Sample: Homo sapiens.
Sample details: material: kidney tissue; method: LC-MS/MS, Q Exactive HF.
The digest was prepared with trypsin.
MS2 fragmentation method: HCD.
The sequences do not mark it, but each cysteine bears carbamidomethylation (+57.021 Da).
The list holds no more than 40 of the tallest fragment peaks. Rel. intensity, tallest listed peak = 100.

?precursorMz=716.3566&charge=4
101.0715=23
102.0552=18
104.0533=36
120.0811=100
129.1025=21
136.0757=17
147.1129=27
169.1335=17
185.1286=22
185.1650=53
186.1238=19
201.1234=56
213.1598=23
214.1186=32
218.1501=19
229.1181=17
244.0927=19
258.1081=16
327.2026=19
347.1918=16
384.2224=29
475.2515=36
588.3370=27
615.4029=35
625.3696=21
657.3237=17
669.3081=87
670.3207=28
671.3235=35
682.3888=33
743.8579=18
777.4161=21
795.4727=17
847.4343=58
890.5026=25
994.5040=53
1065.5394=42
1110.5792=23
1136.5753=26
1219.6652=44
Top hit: IAAQLQGIEADMLDQEAAFMQIQEAK, probability 99%
Modified residues: none; Intensity explained: 61%; Cleavages seen: 15 of 25; From protein: Golgin subfamily A member 3 (GOLGA3, Q08378); Residues: 638-663; Taxon: Homo sapiens; Precursor neutral mass: 2861.397 Da; Order not fixed by the main ion series: I1-A2, A3-Q4, L5-Q6, E9-D11, M12-E16, M20-Q21
Interpreted peaks:
| m/z | ion |
|---|---|
| 101.07 | Imm-Q |
| 102.06 | Imm-E |
| 104.05 | Imm-M |
| 120.08 | Imm-F |
| 129.10 | y1-H2O |
| 147.11 | y1 |
| 185.13 | b2 |
| 201.12 | y2-NH3 |
| 218.15 | y2 |
| 229.12 | LD internal |
| 244.09 | DQ internal |
| 258.11 | QE internal |
| 347.19 | y3 |
| 384.22 | b4 |
| 475.25 | y4 |
| 588.34 | y5 |
| 625.37 | b6 |
| 682.39 | b7 |
| 795.47 | b8 |
| 847.43 | y7 |
| 994.50 | y8 |
| 1065.54 | y9 |
| 1110.58 | b11 |
| 1136.58 | y10 |